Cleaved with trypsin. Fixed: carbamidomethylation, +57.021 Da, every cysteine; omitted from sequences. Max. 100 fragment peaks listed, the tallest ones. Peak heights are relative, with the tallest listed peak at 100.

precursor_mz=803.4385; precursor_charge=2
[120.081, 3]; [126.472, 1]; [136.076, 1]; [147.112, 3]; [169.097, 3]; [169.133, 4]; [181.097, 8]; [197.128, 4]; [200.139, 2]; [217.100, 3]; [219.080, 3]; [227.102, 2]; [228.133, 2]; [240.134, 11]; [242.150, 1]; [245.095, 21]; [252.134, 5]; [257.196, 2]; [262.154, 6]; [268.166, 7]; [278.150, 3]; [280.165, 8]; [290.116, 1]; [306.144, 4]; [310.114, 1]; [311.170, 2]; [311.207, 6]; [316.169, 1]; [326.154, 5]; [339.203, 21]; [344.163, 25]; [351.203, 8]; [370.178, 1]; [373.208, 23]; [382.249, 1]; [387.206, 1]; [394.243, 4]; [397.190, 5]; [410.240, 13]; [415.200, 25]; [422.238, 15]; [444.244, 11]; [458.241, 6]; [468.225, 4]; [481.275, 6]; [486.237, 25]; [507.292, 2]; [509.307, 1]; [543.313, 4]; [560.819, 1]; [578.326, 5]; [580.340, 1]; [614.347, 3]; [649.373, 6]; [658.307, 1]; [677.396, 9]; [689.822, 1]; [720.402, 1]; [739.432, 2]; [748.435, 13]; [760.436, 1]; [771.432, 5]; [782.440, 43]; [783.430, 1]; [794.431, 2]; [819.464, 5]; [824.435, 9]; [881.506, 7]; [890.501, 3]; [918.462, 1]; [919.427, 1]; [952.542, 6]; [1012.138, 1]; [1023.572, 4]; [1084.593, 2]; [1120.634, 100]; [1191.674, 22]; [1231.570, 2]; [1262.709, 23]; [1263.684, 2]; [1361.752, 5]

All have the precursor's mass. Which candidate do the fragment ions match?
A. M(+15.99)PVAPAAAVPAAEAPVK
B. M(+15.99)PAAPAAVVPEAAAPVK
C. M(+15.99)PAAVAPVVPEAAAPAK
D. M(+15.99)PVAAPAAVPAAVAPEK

Option D: M(+15.99)PVAAPAAVPAAVAPEK. The b and y ions that match come to 14 for A, 6 for B, 7 for C and 18 for D.

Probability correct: 0.99
Peak assignments:
y(12): 1120.634
y(8): 782.440
b(4): 415.200
b(3): 344.163
b(5): 486.237
y(14): 1262.709
y(3): 373.208
y(13): 1191.674
b(2): 245.095
int(PVAA): 339.203
b(5)-CH4SO: 422.238
int(PAAVA): 410.240
y(4): 444.244
int(AAP): 240.134
b(9): 824.435
b(3)-CH4SO: 280.165
b(2)-CH4SO: 181.097
b(4)-CH4SO: 351.203
int(PVA): 268.166
y(9): 881.506
y(10): 952.542
a(5): 458.241
prec-CH4SO 2+: 771.432
b(3)-H2O: 326.154
b(4)-H2O: 397.190
int(PV-CO): 169.133
y(11): 1023.572
int(PV): 197.128
b(5)-H2O: 468.225
y(5): 543.313
int(AP): 169.097
y(1): 147.112
y(6): 614.347
a(2): 217.100
int(PE): 227.102
int(AAPA): 311.170
prec-H2O 2+: 794.431
int(PVAAPA): 507.292
y(12) 2+: 560.819
a(3): 316.169
b(9)-CH4SO: 760.436
int(VAA): 242.150
a(4): 387.206